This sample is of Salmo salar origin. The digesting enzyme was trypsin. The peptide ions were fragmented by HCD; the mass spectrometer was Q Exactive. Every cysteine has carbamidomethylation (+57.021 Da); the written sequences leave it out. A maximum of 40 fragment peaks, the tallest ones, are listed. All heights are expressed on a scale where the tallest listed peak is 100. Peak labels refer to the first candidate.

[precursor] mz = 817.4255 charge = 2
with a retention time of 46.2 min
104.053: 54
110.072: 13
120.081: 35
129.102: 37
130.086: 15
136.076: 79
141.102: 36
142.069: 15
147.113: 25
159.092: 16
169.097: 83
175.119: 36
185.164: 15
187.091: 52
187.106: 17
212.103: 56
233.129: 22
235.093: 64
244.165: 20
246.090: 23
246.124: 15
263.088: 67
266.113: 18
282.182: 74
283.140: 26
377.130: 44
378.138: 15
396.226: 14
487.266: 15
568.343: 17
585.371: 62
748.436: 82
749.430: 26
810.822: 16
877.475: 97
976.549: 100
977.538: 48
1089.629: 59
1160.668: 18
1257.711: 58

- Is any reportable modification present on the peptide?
  No modifications to list.

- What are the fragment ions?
  y1 +R = 175.119; y5 = 585.371; y6 +Y = 748.436; y7 +E = 877.475; y8 +V = 976.549; y9 +L = 1089.629; y10 +A = 1160.668; y11 +P = 1257.711; b2 +MM = 263.088; b3 +N = 377.130; y5-NH3 = 568.343; a2 = 235.093; int PA-CO = 141.102; int PA = 169.097; int NP = 212.103; int MN = 246.090; int PAL = 282.182; int NPA = 283.140; int NPAL = 396.226; Imm-M = 104.053; Imm-Y = 136.076

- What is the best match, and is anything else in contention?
    MMNPALVEYPISLR, secure

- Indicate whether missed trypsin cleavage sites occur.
  The peptide contains none.

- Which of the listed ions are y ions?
  y1, y5, y6, y7, y8, y9, y10 and y11.

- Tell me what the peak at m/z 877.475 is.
  mz=877.475; ion=y7; description=the last 7 residues (EYPISLR), charge 1+

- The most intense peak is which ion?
  That's y8 at m/z 976.549, in other words the last 8 residues (VEYPISLR), charge 1+.